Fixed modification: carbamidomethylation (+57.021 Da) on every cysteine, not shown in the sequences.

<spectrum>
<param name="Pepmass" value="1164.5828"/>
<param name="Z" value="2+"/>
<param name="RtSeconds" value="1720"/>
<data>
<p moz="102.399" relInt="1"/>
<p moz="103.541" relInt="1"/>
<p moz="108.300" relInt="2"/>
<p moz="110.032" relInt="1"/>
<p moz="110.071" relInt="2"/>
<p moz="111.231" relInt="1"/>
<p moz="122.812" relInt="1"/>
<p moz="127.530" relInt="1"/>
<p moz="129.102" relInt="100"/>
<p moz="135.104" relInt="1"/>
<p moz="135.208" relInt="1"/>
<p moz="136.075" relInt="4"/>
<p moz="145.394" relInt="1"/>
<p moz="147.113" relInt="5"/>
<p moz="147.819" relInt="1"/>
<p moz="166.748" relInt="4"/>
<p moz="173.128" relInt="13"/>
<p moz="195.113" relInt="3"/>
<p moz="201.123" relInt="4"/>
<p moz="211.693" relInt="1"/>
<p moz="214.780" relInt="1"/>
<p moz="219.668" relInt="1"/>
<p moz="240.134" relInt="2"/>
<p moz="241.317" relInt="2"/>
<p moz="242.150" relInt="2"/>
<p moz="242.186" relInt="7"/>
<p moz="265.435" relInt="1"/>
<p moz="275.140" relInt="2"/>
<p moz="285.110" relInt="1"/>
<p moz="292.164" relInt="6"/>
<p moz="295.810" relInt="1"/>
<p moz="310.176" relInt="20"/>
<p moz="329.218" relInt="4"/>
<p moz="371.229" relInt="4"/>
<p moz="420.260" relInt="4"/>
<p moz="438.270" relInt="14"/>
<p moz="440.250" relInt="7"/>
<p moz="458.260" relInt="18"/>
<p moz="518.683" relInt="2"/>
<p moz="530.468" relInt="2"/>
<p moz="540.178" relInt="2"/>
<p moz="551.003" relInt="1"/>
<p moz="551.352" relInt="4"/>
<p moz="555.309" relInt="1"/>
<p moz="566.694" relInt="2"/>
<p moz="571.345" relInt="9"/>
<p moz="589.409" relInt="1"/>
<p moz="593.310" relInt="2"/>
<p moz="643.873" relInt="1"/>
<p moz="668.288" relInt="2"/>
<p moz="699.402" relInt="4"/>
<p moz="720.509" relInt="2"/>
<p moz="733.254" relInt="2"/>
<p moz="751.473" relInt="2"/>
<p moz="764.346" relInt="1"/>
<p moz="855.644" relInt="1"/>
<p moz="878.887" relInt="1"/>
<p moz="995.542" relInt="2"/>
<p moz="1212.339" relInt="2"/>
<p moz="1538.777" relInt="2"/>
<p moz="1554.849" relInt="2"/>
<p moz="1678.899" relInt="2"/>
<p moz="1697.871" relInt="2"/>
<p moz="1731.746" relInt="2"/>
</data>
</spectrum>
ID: SLKELQEM[+15.9949]DKDDESLIKYK (99%)
Modified residues: oxidation on M8
Molecular formula: C100H166N24O37S
Share of listed intensity explained: 74%
Bond coverage: 11 of 18
Protein match: Rho GDP-dissociation inhibitor 2 (ARHGDIB, P52566)
Residues: 31-49
Measured neutral mass: 2327.151 Da
What each peak is: 129.102: y1-H2O | 136.075: immonium Y | 147.113: y1 | 173.128: a2 | 201.123: b2 | 292.164: y2-H2O | 310.176: y2 | 329.218: b3 | 371.229: internal LKE | 420.260: y3-H2O | 438.270: y3 | 440.250: b4-H2O | 458.260: b4 | 551.352: y4 | 571.345: b5 | 699.402: b6 | 751.473: y6 | 995.542: y8

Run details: The sample analysed here came from Homo sapiens. Conditions of this sample: clinical group: histologically normal; time: adult; material: B cells; extract: basic reversed-phase peptide fractionation; method: basic reversed-phase fractionation, LTQ Orbitrap Velos; fraction: 32. The peptides come from proteins digested with trypsin. MS/MS fragmentation: HCD.